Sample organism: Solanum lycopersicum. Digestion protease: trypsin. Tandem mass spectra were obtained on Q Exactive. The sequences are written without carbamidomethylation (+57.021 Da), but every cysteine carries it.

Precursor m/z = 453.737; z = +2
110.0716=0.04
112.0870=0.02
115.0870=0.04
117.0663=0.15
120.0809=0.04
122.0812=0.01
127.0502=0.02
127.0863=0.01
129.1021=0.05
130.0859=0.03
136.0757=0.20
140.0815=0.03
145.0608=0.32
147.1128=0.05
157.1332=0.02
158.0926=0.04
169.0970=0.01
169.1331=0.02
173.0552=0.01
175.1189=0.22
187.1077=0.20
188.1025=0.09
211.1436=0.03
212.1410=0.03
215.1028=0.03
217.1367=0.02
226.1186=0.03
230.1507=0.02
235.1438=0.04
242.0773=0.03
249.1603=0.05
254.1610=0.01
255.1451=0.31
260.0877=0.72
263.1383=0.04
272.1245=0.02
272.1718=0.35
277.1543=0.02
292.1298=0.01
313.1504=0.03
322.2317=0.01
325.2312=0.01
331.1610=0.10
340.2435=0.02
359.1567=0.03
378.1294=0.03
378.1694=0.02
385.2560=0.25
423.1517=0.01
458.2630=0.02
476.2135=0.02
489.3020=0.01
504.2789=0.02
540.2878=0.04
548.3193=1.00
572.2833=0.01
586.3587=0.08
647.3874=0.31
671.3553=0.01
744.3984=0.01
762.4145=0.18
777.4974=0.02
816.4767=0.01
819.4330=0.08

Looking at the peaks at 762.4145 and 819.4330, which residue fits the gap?
For a gap of 57.0185, the match is glycine (G), with residue mass 57.0215.

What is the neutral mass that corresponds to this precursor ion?
Taking the proton mass 1.00728 off the m/z and then multiplying by 2 gives 905.459 Da.

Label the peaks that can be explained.
175.1189 y1 +R
272.1718 y2 +P
385.2560 y3 +I
548.3193 y4 +Y
647.3874 y5 +V
762.4145 y6 +D
819.4330 y7 +G
145.0608 b2 +SG
260.0877 b3 +D
359.1567 b4 +V
158.0926 y1-17
254.1610 y2-18
255.1451 y2-17
744.3984 y6-18
127.0502 b2-18
242.0773 b3-18
117.0663 a2
331.1610 a4
173.0552 int(GD)
187.1077 int(DV-28)
211.1436 int(IP)
215.1028 int(DV)
235.1438 int(VY-28)
249.1603 int(YI-28)
263.1383 int(VY)
272.1245 int(GDV)
277.1543 int(YI)
112.0870 imm R-17
136.0757 imm Y

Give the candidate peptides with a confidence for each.
SGDVYIPR, probability 0.99

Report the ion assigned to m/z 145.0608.
m/z 145.0608 is labelled b2, which refers to the first 2 residues (SG), charge 1+.

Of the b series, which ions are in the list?
b2, b3 and b4.

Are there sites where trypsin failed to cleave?
None present.

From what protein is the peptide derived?
V-type proton ATPase catalytic subunit A (LOC543862, A0A3Q7GYC4), residues 116 to 123 (other genes whose proteins hold it: 3).